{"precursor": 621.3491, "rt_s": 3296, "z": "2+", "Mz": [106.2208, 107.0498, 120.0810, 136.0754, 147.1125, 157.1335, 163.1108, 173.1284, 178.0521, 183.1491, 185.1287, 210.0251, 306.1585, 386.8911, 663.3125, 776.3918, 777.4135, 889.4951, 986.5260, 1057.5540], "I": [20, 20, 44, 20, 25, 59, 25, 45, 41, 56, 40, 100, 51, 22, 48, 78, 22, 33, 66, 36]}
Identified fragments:
mz,ion
306.1585,y2 +MR
663.3125,y5 +LED
776.3918,y6 +L
889.4951,y7 +I
986.5260,y8 +P
1057.5540,y9 +A
185.1287,b2 +AI
157.1335,a2
Assignment: AIAPILLEDMR
Est. probability: 99%
Modified residues: none
Error: -1.0 ppm
Share of listed intensity explained: 48%
Backbone bonds with an ion: 6 of 10
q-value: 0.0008
Order taken from the database: A1-I2, L7-D9, M10-R11

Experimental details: Proteins were subjected to digestion with trypsin. The instrument was Q Exactive, and the fragmentation method was HCD.